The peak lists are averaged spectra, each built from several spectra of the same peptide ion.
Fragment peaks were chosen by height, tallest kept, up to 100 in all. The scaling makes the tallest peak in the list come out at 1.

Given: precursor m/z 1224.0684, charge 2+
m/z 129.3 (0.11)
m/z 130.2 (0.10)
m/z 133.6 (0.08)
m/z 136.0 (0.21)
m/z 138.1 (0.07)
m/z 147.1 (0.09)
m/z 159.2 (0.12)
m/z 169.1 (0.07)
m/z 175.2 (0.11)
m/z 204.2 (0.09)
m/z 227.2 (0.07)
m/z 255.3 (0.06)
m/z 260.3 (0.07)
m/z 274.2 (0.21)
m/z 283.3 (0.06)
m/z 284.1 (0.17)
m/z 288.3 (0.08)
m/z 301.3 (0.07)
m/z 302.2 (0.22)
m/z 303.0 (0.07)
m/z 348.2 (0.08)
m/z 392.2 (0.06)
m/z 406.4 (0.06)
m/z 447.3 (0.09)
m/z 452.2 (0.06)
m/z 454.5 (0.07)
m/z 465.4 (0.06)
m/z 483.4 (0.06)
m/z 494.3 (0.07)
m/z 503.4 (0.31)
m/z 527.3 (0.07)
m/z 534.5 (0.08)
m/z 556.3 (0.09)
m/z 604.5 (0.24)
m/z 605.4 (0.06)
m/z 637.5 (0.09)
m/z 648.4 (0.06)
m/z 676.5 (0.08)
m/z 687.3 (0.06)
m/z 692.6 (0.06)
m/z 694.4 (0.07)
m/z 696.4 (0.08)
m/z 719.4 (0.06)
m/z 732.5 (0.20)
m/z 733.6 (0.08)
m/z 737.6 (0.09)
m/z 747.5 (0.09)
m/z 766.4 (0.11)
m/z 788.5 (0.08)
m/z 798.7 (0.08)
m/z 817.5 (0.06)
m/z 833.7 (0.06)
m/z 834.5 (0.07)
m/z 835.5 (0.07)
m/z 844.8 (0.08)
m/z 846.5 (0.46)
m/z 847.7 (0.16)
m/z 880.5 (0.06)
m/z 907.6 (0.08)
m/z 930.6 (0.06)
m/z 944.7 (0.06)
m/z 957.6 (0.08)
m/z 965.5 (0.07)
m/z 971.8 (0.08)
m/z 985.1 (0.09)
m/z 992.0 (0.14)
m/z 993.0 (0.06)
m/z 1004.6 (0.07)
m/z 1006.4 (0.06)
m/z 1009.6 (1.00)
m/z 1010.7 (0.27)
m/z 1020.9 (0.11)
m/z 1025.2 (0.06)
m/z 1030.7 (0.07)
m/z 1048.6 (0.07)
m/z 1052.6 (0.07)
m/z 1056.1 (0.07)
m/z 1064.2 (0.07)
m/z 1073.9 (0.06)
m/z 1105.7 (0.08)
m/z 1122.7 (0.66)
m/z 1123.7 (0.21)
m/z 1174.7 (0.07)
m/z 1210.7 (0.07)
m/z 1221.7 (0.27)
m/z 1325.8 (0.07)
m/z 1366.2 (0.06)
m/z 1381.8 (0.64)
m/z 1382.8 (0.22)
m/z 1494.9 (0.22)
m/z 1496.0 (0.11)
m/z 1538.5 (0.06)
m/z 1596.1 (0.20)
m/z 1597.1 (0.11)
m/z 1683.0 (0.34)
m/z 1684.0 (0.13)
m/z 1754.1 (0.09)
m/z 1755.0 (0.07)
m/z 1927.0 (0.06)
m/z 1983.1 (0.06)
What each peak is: 175.2 (y(1)+ +R), 288.3 (y(2)+ +L), 503.4 (y(5)+ +GGT), 604.5 (y(6)+ +T), 732.5 (y(7)+ +Q), 846.5 (y(8)+ +N), 1009.6 (y(9)+ +Y), 1122.7 (y(10)+ +I), 1221.7 (y(11)+ +V), 1381.8 (y(12)+ +C[+57.0215]), 1494.9 (y(13)+ +L), 1596.1 (y(14)+ +T), 798.7 (y(14)++), 1683.0 (y(15)+ +S), 1754.1 (y(16)+ +A), 1983.1 (y(19)+ +GN[+0.9840]G), 992.0 (y(19)++), 302.2 (b(2)+ +DW), 465.4 (b(3)+ +Y), 637.5 (b(5)+ +GN[+0.9840]), 694.4 (b(6)+ +G), 1105.7 (y(10)-NH3+), 284.1 (b(2)-H2O+), 447.3 (b(3)-H2O+), 676.5 (b(6)-H2O+), 747.5 (b(7)-H2O+), 834.5 (b(8)-H2O+), 835.5 (b(8)-NH3+), 1048.6 (b(10)-H2O+), 1927.0 (b(17)-H2O+), 274.2 (a(2)+), 494.3 (a(4)+), 136.0 (Y immonium), 159.2 (W immonium), 605.4 (y(6)+ 13C), 733.6 (y(7)+ 13C), 847.7 (y(8)+ 13C), 1010.7 (y(9)+ 13C), 1123.7 (y(10)+ 13C), 1382.8 (y(12)+ 13C), 1496.0 (y(13)+ 13C), 1597.1 (y(14)+ 13C), 1684.0 (y(15)+ 13C), 1755.0 (y(16)+ 13C)
Likeliest peptide: DWYGN[+0.9840]GASTLC[+57.0215]VIYNQTGGTLR
Assignment confidence: 0.99
Mods: deamidation on N5 and carbamidomethylation on C11
Molecular formula: C106H159N29O36S
Calculated monoisotopic mass: 2446.1223 Da
Explained intensity: 67%
Order not fixed by the main ion series: D1-W2, G4-N5, G18-T20

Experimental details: Biological source: Zea mays. How were the ions fragmented? By HCD. Expect fragment mass errors of up to 0.5 m/z.